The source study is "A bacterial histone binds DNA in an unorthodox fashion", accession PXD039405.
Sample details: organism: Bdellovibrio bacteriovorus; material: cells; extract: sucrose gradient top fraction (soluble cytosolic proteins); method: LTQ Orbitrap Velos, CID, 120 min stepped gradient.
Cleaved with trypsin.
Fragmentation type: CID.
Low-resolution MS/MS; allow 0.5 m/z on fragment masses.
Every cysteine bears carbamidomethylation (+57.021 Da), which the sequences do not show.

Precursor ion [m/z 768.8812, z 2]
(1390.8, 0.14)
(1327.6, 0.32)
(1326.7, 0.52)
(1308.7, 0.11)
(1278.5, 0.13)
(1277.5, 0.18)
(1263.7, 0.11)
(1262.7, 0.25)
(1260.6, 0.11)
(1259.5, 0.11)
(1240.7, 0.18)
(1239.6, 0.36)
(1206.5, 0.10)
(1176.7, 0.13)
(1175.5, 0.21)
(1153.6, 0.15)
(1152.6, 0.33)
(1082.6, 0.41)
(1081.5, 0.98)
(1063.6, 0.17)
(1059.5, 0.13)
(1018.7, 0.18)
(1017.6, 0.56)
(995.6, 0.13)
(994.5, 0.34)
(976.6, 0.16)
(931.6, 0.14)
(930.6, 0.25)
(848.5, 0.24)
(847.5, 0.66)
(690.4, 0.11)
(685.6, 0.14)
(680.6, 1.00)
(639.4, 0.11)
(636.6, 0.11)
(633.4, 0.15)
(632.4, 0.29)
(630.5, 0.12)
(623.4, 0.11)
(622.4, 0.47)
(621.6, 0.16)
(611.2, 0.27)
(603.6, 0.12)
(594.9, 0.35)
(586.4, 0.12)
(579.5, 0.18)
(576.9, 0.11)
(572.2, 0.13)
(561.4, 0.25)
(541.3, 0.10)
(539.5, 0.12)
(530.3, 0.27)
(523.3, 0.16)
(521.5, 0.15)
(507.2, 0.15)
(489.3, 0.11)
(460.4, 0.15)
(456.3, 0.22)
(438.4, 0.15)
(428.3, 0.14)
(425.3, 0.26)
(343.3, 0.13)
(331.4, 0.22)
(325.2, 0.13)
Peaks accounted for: 331.4 -> y3; 428.3 -> a5; 438.4 -> b5-H2O; 456.3 -> b5; 460.4 -> y4; 541.3 -> y10(2+); 561.4 -> y5; 576.9 -> y11(2+); 632.4 -> y6; 633.4 -> y6 isotope; 690.4 -> b7; 847.5 -> y8; 848.5 -> y8 isotope; 976.6 -> b10 or y9-H2O; 994.5 -> y9; 995.6 -> y9 isotope; 1059.5 -> b11-H2O; 1063.6 -> y10-H2O; 1081.5 -> y10; 1082.6 -> y10 isotope; 1152.6 -> y11; 1153.6 -> y11 isotope; 1206.5 -> b12; 1239.6 -> y12; 1240.7 -> y12 isotope; 1259.5 -> b13-H2O; 1277.5 -> b13; 1278.5 -> b13 isotope; 1326.7 -> y13; 1327.6 -> y13 isotope; 1390.8 -> b14
Match: LPSSASM(ox)TNATEAIK
Confidence: 99%
Molecular formula: C63H109N17O25S | Mass error: -1.5 ppm | Intensity explained: 52% | Cleavages seen: 12 of 14 | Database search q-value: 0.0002 | Organism: Bdellovibrio bacteriovorus